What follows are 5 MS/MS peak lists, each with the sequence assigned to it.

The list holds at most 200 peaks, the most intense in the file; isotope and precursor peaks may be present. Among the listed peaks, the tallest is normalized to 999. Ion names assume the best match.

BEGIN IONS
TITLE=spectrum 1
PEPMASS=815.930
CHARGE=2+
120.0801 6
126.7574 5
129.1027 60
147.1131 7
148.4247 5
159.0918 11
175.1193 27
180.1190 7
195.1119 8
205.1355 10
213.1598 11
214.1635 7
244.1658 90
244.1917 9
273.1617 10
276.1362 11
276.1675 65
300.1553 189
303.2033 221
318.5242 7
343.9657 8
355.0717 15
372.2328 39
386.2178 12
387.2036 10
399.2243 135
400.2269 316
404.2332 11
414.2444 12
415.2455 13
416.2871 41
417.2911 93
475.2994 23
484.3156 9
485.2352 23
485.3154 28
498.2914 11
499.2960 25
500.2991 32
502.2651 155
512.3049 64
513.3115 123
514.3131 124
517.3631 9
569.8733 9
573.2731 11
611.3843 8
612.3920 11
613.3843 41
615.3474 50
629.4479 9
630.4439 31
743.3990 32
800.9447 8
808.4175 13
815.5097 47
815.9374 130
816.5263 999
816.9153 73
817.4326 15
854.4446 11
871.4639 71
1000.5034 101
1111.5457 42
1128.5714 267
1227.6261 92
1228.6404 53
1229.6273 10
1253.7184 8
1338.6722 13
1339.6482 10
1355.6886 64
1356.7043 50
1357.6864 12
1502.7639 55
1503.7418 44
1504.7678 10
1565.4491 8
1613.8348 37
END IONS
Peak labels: 120.0801 -> immonium F | 175.1193 -> y1 | 276.1675 -> b2 | 386.2178 -> b3-H2O | 387.2036 -> b3-NH3 | 404.2332 -> b3 | 485.2352 -> y4-NH3 | 502.2651 -> y4 | 615.3474 -> y5 | 743.3990 -> y6 | 815.9374 -> p^2 | 854.4446 -> y7-NH3 | 871.4639 -> y7 | 1000.5034 -> y8 | 1111.5457 -> y9-NH3 | 1128.5714 -> y9 | 1227.6261 -> y10 | 1338.6722 -> b11-NH3 | 1355.6886 -> b11 | 1502.7639 -> y12
Best match: KFQVQEQQLPETR (prob. 99%)
Mods: none
Share of listed intensity explained: 27%
Organism: Trichoplusia ni
Stretches of unproven order: P10-E11

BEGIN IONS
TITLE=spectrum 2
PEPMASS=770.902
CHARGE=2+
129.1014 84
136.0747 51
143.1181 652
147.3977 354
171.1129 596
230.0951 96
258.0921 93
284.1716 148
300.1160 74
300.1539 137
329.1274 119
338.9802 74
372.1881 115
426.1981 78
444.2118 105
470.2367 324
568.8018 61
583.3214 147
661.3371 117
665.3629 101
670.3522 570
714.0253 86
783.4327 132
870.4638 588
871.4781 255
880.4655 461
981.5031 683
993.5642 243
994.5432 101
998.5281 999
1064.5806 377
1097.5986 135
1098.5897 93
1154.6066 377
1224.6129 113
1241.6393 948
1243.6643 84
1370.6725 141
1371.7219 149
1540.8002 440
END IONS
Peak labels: 129.1014 -> y1-H2O | 143.1181 -> a2 | 171.1129 -> b2 | 284.1716 -> y2 | 300.1539 -> b3 | 372.1881 -> internal SGVQ | 426.1981 -> b5-H2O | 444.2118 -> b5 | 470.2367 -> y4 | 568.8018 -> y11-H2O^2 | 583.3214 -> y5 | 670.3522 -> y6 | 783.4327 -> y7 | 870.4638 -> y8 | 981.5031 -> y9-NH3 | 998.5281 -> y9 | 1097.5986 -> y10 | 1154.6066 -> y11 | 1224.6129 -> y12-NH3 | 1241.6393 -> y12 | 1370.6725 -> y13 | 1540.8002 -> p
Best match: AVESGVQSLSLGEHK (prob. 99%)
Mods: none
Share of listed intensity explained: 72%
Organism: Trichoplusia ni
Stretches of unproven order: A1-V2, G12-E13, H14-K15

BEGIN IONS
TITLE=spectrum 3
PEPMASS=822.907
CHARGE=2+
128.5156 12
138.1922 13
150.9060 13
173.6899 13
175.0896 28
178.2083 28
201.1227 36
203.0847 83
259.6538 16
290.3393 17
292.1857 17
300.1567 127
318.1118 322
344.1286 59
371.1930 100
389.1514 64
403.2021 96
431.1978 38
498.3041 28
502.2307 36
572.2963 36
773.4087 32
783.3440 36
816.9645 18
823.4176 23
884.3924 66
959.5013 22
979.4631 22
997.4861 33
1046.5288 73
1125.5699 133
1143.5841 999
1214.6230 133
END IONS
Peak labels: 175.0896 -> a2 | 203.0847 -> b2 | 300.1567 -> internal ADL | 318.1118 -> b3 | 371.1930 -> internal ADLA | 403.2021 -> a4 | 431.1978 -> b4 | 498.3041 -> y4 | 502.2307 -> b5 | 572.2963 -> y11^2 | 959.5013 -> y9 | 1046.5288 -> y10 | 1125.5699 -> y11-H2O | 1143.5841 -> y11 | 1214.6230 -> y12
Best match: MADLAPSGTATMHTIK (prob. 90%)
Mods: none
Share of listed intensity explained: 81%
Stretches of unproven order: M1-A2, G8-M12, H13-K16

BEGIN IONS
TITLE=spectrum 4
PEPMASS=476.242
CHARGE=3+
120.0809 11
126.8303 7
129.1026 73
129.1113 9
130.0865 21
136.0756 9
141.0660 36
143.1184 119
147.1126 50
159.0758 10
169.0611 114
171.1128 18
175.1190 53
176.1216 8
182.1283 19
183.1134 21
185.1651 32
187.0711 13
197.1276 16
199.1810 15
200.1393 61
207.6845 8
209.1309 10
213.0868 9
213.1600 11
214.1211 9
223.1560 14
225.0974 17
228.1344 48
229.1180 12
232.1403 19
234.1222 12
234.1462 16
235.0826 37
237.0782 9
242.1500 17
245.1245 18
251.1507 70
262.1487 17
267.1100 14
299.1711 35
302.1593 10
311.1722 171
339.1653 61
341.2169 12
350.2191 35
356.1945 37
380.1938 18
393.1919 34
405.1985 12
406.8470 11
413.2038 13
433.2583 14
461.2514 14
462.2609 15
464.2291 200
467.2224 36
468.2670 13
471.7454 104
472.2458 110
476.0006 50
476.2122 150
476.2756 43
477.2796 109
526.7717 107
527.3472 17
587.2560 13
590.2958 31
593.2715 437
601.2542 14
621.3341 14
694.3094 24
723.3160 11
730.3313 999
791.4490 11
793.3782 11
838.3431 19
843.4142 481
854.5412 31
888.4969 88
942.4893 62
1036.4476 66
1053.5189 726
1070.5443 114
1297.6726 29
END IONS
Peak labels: 143.1184 -> internal GL-CO | 159.0758 -> a2 | 169.0611 -> b2-H2O | 171.1128 -> internal GL | 175.1190 -> y1 | 176.1216 -> y1 M+1 | 185.1651 -> internal VL-CO | 187.0711 -> b2 | 200.1393 -> internal QV-CO | 213.1600 -> internal VL | 223.1560 -> internal LH-CO | 228.1344 -> internal QV | 242.1500 -> internal LQ | 245.1245 -> y2-NH3 | 251.1507 -> internal LH | 262.1487 -> y2 | 267.1100 -> internal HE | 299.1711 -> internal GLQ | 339.1653 -> b4-H2O | 341.2169 -> internal LQV | 350.2191 -> internal VLH | 356.1945 -> internal GGLQ | 380.1938 -> internal LHE | 393.1919 -> y3 | 413.2038 -> y7-H2O^2 | 464.2291 -> y4 | 467.2224 -> b5-H2O | 471.7454 -> y8^2 | 472.2458 -> y8^2 M+1 | 526.7717 -> y9-H2O^2 | 593.2715 -> y5 | 730.3313 -> y6 | 843.4142 -> y7 | 942.4893 -> y8 | 1053.5189 -> y9-NH3 | 1070.5443 -> y9 | 1297.6726 -> y12
Best match: EGGLQVLHEAMSR (prob. 99%)
Mods: none
Share of listed intensity explained: 75%
Stretches of unproven order: G3-L4

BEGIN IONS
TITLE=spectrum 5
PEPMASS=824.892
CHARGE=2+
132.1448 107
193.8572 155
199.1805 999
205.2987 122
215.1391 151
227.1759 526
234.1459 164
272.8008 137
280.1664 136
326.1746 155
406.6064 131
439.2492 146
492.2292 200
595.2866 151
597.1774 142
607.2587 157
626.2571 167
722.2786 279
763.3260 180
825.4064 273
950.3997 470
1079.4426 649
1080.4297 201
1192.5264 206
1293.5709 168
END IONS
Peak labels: 199.1805 -> a2 | 215.1391 -> internal TI | 227.1759 -> b2 | 234.1459 -> y2 | 492.2292 -> y4 | 607.2587 -> y5 | 722.2786 -> y6 | 950.3997 -> y8 | 1079.4426 -> y9 | 1192.5264 -> y10 | 1293.5709 -> y11
Best match: IIETIELDDDEESK (prob. 99%)
Mods: none
Share of listed intensity explained: 64%
Organism: Trichoplusia ni
Stretches of unproven order: L7-D8, S13-K14

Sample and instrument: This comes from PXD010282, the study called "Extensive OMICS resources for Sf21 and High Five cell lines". Species listed for the study: Spodoptera frugiperda and Trichoplusia ni. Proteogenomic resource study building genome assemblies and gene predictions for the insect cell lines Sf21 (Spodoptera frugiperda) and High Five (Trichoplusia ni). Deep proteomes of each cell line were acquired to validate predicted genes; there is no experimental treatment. Digested with trypsin. Note that fragments of known charge are reported as if singly charged.